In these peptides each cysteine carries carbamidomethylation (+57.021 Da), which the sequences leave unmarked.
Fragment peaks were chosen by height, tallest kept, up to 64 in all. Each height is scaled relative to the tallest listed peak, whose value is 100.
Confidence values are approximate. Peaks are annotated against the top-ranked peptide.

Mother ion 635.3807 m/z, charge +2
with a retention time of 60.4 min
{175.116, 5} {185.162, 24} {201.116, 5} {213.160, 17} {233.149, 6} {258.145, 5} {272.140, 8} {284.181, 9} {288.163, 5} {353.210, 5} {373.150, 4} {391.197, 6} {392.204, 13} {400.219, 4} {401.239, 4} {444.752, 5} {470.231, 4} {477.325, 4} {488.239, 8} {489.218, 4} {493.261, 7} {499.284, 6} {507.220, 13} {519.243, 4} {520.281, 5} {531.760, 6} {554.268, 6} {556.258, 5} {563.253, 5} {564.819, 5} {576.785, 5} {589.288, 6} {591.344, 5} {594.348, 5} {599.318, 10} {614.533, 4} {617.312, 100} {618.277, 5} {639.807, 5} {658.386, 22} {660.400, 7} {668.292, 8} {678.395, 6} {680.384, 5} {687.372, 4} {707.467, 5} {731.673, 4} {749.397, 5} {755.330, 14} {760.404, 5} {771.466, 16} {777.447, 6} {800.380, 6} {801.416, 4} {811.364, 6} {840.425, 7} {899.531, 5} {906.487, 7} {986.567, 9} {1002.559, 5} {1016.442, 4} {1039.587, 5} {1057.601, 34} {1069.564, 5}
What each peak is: 175.116 = y1 +R; 658.386 = y6; 771.466 = y7 +L; 899.531 = y8 +Q; 986.567 = y9 +S; 1057.601 = y10 +A; 213.160 = b2 +VL; 499.284 = b5 +ASQ; 1039.587 = y10-H2O; 185.162 = a2; 400.219 = internal LASQ
Interpretation: VLASQLGEALLR
Probability correct: 99%
Modifications: none
Theoretical neutral mass: 1268.7452 Da
Matched intensity: 26%
Observed mass: 1268.747 Da

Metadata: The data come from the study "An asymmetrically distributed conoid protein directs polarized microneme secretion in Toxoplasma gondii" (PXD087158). Species of origin: Toxoplasma gondii ME49. Biotinylated proteins enriched on streptavidin magnetic beads, separated by SDS-PAGE, in-gel reduced, alkylated and trypsin-digested; peptides analysed by LC-MS/MS on Orbitrap Astral and Orbitrap Eclipse. Recorded for this sample: extract: streptavidin enrichment of biotinylated proteins, in-gel tryptic digest. Protein digestion was performed with trypsin.